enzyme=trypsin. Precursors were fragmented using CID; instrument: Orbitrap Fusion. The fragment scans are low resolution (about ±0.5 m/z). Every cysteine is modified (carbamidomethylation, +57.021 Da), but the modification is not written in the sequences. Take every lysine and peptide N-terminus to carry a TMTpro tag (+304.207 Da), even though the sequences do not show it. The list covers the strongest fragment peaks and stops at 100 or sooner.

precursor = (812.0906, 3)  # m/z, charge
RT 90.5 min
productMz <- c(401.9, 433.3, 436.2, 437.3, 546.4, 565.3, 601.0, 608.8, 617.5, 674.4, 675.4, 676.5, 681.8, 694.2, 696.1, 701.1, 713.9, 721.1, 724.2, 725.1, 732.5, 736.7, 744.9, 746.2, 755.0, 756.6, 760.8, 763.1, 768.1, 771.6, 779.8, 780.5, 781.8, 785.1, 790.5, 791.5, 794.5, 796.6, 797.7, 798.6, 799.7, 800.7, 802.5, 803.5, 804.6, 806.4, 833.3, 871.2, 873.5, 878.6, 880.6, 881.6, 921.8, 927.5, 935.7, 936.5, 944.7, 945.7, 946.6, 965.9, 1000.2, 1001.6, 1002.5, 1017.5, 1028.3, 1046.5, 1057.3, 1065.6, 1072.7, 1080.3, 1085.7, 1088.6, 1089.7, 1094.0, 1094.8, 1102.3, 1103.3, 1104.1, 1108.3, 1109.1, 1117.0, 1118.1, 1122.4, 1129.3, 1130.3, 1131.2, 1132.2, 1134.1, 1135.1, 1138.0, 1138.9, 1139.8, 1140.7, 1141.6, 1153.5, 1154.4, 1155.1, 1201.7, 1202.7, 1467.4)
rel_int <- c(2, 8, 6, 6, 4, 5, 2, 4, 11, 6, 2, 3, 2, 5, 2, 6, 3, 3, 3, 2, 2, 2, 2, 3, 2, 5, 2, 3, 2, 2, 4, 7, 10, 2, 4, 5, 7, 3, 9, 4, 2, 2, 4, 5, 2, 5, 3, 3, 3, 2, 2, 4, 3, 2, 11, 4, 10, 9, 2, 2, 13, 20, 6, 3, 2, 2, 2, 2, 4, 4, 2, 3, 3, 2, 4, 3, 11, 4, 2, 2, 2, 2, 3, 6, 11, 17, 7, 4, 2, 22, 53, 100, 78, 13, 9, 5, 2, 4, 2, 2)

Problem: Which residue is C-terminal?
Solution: Arginine, i.e. R.

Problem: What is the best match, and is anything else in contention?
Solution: QLQQAAQEQAALREECTR
Confidence: firm
Lower-ranked matches: n/a

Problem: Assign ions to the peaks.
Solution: 436.2 is y(3) +CTR | 565.3 is y(4) +E | 694.2 is y(5) +E | 617.5 is y(10)(2+) | 681.8 is y(11)(2+) +E | 781.8 is y(13)(2+) +AQ | 1001.6 is y(17)(2+) | 433.3 is b(1) +Q | 546.4 is b(2) +L | 674.4 is b(3) +Q | 802.5 is b(4) +Q | 873.5 is b(5) +A | 944.7 is b(6) +A | 1072.7 is b(7) +Q | 1201.7 is b(8) +E | 935.7 is b(14)(2+) | 1000.2 is b(15)(2+) +E | 1130.3 is b(17)(2+) +CT | 675.4 is b(3) M+1 | 1202.7 is b(8) M+1